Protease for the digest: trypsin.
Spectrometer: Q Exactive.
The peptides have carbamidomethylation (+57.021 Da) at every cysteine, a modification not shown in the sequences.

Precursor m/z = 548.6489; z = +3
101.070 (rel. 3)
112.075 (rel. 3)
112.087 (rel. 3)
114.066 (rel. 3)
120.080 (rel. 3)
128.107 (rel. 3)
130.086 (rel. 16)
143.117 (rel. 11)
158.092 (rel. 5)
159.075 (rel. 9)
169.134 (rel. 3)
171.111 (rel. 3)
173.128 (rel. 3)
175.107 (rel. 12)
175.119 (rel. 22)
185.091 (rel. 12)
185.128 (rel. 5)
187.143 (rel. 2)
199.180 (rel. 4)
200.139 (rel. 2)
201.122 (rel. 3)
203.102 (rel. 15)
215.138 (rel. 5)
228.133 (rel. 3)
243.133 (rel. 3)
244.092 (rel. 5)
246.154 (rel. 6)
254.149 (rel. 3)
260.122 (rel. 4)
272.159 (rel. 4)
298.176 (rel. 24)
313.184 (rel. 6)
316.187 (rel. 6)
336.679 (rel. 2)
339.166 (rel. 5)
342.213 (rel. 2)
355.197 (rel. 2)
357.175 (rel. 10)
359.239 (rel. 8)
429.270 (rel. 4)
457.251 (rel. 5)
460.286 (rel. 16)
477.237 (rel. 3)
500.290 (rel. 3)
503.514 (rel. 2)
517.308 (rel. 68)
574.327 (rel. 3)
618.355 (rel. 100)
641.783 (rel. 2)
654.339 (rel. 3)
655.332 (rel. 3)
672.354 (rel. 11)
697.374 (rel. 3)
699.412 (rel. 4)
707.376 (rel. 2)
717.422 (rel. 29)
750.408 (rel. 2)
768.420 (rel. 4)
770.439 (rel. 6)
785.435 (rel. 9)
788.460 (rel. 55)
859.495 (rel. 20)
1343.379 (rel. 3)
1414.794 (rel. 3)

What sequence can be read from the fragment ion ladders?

The precursor ion (m/z 548.6489, charge 3+) has a neutral mass of 1642.925 Da.

From the C-terminus, the y series, with water plus one proton (19.018) as its origin:
y1 175.119: +156.101 = R
y2 246.154: +71.035 = A
y3 359.239: +113.085 = L/I
y4 460.286: +101.047 = T
y5 517.308: +57.022 = G
y6 618.355: +101.047 = T
y7 717.422: +99.067 = V
y8 788.460: +71.038 = A
y9 859.495: +71.035 = A
Difference between MH+ and the last y ion: 784.44 = a gap of unknown composition

b ions in order from the N-terminus, measured from a proton (1.007):
b2 203.102: +202.095 = a gap (could be A + M, or T + T, in either order)
b3 316.187: +113.085 = L/I
b4 429.270: +113.083 = L/I
b6 672.354: +243.084 = a gap (could be D + Q, or E + N, or G + W, in either order)
b7 785.435: +113.081 = L/I

Result: [202.095 Da]LL[243.084 Da]LAAVTGTLAR, incomplete where a mass is shown. L = Leu or Ile.

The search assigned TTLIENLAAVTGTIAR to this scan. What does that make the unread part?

202.095 Da is TT, whose residues add up to 202.095.
243.084 Da is EN, whose residues add up to 243.086.
Total: 1642.925 Da calculated, 1642.925 Da from the precursor.

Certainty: 99%
Marked peaks: y6 = 618.36 | y5 = 517.31 | y8 = 788.46 | y7 = 717.42 | b3-H2O = 298.18 | y1 = 175.12 | y9 = 859.50 | y4 = 460.29 | b2 = 203.10 | b2-H2O = 185.09 | a2 = 175.11 | int AV-CO = 143.12 | b6 = 672.35 | int IEN = 357.18 | b7 = 785.44 | int TG = 159.08 | y3 = 359.24 | b3 = 316.19 | y2 = 246.15 | int TL = 215.14 | int IEN-H2O = 339.17 | int EN = 244.09 | int LA = 185.13 | y1-NH3 = 158.09 | b4 = 429.27 | int TGT = 260.12 | int AVT = 272.16 | y7-H2O = 699.41 | int AVT-H2O = 254.15 | int VT-CO = 173.13 | int IE = 243.13 | b6-H2O = 654.34 | int NL = 228.13 | int AV = 171.11 | int VT = 201.12 | Imm-R-NH3 = 112.09 | b6-NH3 = 655.33 | int TL-CO = 187.14 | int NL-CO = 200.14 | y3-NH3 = 342.21